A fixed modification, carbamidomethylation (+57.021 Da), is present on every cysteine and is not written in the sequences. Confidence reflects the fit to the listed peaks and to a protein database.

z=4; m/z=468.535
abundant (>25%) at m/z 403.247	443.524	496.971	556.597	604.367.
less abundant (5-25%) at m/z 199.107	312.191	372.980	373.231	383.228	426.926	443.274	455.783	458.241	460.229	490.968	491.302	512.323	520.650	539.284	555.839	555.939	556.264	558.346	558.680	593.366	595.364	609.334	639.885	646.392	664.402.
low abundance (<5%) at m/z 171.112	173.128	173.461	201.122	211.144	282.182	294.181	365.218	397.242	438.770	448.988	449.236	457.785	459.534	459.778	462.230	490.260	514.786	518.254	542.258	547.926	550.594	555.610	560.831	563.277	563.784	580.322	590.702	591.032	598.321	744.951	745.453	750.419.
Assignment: TPLAPLAPSLGKPSRIPR (confidence 0.99)
Formula: C85H147N25O22
Monoisotopic mass: 1870.1153 Da
Bonds covered: 9 of 17
From protein: Neuron navigator 1 (Nav1, Q8CH77)
Organism: Mus musculus
Annotated peaks: 455.783 is y_8^2; 512.323 is y_9^2; 555.839 is y_10^2; 604.367 is y_11^2; 403.247 is y_11^3; 639.885 is y_12^2; 426.926 is y_12^3; 744.951 is y_14^2; 496.971 is y_14^3; 520.650 is y_15^3; 558.346 is y_16^3; 590.702 is y_17^3; 443.274 is y_17^4; 199.107 is b_2; 312.191 is b_3; 383.228 is b_4; 593.366 is b_6; 664.402 is b_7; 595.364 is y_11-H2O^2; 294.181 is b_3-H2O; 365.218 is b_4-H2O; 646.392 is b_7-H2O; 171.112 is a_2; 173.128 is internal SL-CO; 201.122 is internal SL; 211.144 is internal PL; 282.182 is internal PLA; 443.524 is y_17^4 isotope; 558.680 is y_16^3 isotope; 591.032 is y_17^3 isotope; 745.453 is y_14^2 isotope

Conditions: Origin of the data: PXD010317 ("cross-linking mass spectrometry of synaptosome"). Sample: Mus musculus. Sample details: run type: fraction series; strain: C57BL/6; material: hippocampus; extract: synaptosome fraction; treatment: DSSO cross-linking; fraction: SCX fraction 18. Enzymatic digestion was performed using trypsin. The instrument was LTQ Orbitrap Elite, and the fragmentation method was CID.